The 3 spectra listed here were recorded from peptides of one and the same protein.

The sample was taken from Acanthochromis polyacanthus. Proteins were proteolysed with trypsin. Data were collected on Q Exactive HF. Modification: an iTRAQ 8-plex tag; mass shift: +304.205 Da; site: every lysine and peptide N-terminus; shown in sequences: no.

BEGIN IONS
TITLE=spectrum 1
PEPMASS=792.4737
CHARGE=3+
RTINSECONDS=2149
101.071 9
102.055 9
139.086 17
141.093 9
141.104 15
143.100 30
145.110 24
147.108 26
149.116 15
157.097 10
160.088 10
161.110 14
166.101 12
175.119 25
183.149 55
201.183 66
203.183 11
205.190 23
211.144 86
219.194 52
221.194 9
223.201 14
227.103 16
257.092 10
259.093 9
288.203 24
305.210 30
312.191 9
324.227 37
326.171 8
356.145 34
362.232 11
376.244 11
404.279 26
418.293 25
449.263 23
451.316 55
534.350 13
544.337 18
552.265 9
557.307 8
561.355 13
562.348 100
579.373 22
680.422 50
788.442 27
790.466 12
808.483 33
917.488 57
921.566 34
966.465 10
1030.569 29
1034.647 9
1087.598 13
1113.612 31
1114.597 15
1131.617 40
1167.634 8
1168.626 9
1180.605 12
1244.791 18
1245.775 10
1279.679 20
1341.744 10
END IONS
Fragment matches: 451.316 y1; 579.373 y2; 680.422 y3; 808.483 y4; 921.566 y5; 1034.647 y6; 1244.791 y8; 362.232 b1; 449.263 b2; 562.348 b3; 788.442 b5; 917.488 b6; 1030.569 b7; 1131.617 b8; 1341.744 b10; 790.466 y4-18; 544.337 b3-18; 1113.612 b8-18; 534.350 a3; 312.191 int LTP; 324.227 int PLI; 356.145 int PEE; 101.071 immonium Q; 102.055 immonium E; 305.210 tag ion
Proposed peptide: GSLPEELTPLILQTQK (confidence 0.99)

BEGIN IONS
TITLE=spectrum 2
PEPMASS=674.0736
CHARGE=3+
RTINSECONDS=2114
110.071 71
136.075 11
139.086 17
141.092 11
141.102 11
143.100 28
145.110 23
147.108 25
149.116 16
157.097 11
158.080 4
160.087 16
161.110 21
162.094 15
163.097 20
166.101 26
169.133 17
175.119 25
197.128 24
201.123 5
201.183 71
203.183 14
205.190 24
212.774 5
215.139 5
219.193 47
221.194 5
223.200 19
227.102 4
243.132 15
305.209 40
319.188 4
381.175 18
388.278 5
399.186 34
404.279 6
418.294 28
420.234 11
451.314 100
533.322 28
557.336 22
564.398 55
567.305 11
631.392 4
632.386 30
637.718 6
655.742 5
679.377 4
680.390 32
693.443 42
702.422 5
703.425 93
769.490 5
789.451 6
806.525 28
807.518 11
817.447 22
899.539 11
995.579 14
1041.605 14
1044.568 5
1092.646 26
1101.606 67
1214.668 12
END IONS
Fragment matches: 451.314 y1; 564.398 y2; 693.443 y3; 806.525 y4; 418.294 b1; 533.322 b2; 632.386 b3; 703.425 b4; 899.539 b6; 1101.606 b8; 1214.668 b9; 399.186 int PVSD; 305.209 tag ion
Proposed peptide: LDVAPVSDIIEIK (confidence 0.99)
Likely interfering peptide: DFLHLPPEIVPATLR (3+), giving 175.119 y1; 557.336 y5; 567.305 b2; 680.390 b3; 769.490 y7; 817.447 b4; 995.579 y9

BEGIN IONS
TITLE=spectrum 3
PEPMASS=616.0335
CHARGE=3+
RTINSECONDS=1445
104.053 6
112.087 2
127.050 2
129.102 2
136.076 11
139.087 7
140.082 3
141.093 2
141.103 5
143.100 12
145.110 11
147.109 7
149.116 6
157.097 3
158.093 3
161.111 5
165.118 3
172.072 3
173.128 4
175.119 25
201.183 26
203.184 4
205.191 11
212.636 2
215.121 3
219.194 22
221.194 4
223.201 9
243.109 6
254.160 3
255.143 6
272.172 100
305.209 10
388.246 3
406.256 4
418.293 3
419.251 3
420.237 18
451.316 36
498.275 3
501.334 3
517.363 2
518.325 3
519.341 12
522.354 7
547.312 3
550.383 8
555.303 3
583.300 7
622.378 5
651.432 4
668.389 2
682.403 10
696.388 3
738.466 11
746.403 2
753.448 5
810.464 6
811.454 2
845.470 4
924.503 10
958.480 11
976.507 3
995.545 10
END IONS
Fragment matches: 451.316 y1; 550.383 y2; 651.432 y3; 738.466 y4; 406.256 b1; 519.341 b2; 682.403 b3; 753.448 b4; 810.464 b5; 924.503 b6; 995.545 b7; 501.334 b2-18; 243.109 int AGN; 136.076 immonium Y; 305.209 tag ion
Proposed peptide: TIYAGNALSTVK (confidence 0.99)

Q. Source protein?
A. Electron transfer flavoprotein subunit alpha (A0A3Q1EK33).

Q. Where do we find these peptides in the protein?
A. GSLPEELTPLILQTQK (87-102), LDVAPVSDIIEIK (128-140), TIYAGNALSTVK (148-159).

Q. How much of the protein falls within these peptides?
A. 41 of 333 residues; coverage 12%.